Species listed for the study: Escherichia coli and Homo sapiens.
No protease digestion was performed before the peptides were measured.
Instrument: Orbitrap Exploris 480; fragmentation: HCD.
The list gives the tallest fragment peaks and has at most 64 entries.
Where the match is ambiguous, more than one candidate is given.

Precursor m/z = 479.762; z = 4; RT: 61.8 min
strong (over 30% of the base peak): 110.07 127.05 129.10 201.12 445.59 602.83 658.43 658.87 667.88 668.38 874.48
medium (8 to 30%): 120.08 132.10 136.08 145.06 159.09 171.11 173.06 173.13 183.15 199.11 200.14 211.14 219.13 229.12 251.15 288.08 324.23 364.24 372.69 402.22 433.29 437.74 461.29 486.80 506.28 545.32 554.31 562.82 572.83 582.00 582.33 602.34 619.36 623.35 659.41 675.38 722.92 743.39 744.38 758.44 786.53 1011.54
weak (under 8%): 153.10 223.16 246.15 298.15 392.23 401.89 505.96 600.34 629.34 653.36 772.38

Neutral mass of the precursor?
(m/z − 1.00728) × 4 = 1915.019 Da.

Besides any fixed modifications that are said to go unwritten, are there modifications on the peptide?
No, none.

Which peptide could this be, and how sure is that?
GDDIAKATGDWKGLRITV, probability 0.99

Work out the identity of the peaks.
145.06 a(2); 159.09 imm W; 173.06 b(2); 201.12 y(2)-H2O; 219.13 y(2); 288.08 b(3); 486.80 y(8)++; 505.96 y(14)+++; 572.83 y(10)++; 582.00 y(16)+++; 582.33 y(16)+++ isotope; 623.35 y(11)++; 658.43 y(6); 658.87 y(12)++; 722.92 y(13)++; 758.44 y(14)++; 772.38 b(8); 786.53 y(7)